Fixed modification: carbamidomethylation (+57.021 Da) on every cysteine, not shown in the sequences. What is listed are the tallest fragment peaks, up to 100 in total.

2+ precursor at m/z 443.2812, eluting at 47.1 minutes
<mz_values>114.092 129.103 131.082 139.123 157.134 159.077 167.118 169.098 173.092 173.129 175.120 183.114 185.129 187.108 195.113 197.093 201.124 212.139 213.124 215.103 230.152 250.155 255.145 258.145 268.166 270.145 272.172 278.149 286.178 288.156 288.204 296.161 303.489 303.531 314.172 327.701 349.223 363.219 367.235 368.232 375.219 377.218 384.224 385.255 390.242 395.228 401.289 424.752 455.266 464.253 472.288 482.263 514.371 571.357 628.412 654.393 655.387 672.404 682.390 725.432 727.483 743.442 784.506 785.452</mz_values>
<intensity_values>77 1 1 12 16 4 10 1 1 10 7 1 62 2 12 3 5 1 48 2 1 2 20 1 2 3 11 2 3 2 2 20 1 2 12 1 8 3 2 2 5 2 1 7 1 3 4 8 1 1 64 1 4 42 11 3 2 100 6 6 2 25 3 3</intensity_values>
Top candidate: TGVNIILR
Assignment confidence: strong, 90%
Modifications: none
Elemental formula: C39H72N12O11
Calculated monoisotopic mass: 884.5444 Da
Error: +3.9 ppm
Backbone bonds with an ion: 7 of 7
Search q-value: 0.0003
Neutral mass: 884.548 Da
Assignments: y5+ 628.412; y1+ 175.120; y3+ 401.289; y4+ 514.371; b2+ 159.077; y7+ 784.506; y6+ 727.483; y2+ 288.204; a3+ 230.152; b3+ 258.145; a2+ 131.082

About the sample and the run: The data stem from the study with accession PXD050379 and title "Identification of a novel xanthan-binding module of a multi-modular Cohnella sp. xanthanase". Organism of origin: Cohnella sp. The sample: strain: 56 VKM B-36720; genome: JAZDQE000000000; material: culture supernatant (secretome); extract: in-gel tryptic digest. Protease used: trypsin. Acquisition details: instrument Q Exactive HF, fragmentation HCD.